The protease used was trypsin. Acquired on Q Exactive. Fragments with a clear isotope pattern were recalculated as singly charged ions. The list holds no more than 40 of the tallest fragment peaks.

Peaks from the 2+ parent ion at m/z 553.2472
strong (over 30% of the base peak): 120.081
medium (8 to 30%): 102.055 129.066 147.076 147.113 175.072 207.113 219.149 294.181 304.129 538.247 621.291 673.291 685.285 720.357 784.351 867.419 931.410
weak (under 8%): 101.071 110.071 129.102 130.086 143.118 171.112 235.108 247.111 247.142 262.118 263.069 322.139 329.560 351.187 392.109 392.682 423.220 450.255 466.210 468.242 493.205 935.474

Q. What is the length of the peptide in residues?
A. It contains 9 residues.

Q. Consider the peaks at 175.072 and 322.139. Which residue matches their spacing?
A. Measured gap 147.067 versus residue mass 147.068: a match to phenylalanine (F).

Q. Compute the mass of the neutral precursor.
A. Subtract 1.00728 from the m/z and multiply the result by 2: 1104.480 Da.

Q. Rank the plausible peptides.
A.
- SSFVM(+15.99)DEFK, probability 0.99

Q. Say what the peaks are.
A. 102.055 [immonium E] | 120.081 [immonium F] | 129.102 [y1-H2O] | 130.086 [y1-NH3] | 147.076 [a2] | 147.113 [y1] | 175.072 [b2] | 207.113 [int(SF-CO)] | 219.149 [int(FV-CO)] | 235.108 [int(SF)] | 247.111 [int(VM(+15.99))] | 247.142 [int(FV)] | 263.069 [int(M(+15.99)D)] | 294.181 [y2] | 304.129 [b3-H2O] | 322.139 [b3] | 392.109 [int(M(+15.99)DE)] | 392.682 [y6 2+] | 423.220 [y3] | 466.210 [y7 2+] | 538.247 [y4] | 621.291 [y5-CH4SO] | 685.285 [y5] | 720.357 [y6-CH4SO] | 784.351 [y6] | 867.419 [y7-CH4SO] | 931.410 [y7]

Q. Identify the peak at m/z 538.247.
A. For m/z 538.247, the assignment is y4: the last 4 residues (DEFK), charge 1+.

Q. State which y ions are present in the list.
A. y1, y2, y3, y4, y5, y6 and y7.

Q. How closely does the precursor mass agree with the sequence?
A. The calculated m/z is 553.2472, so the error is +0.1 ppm.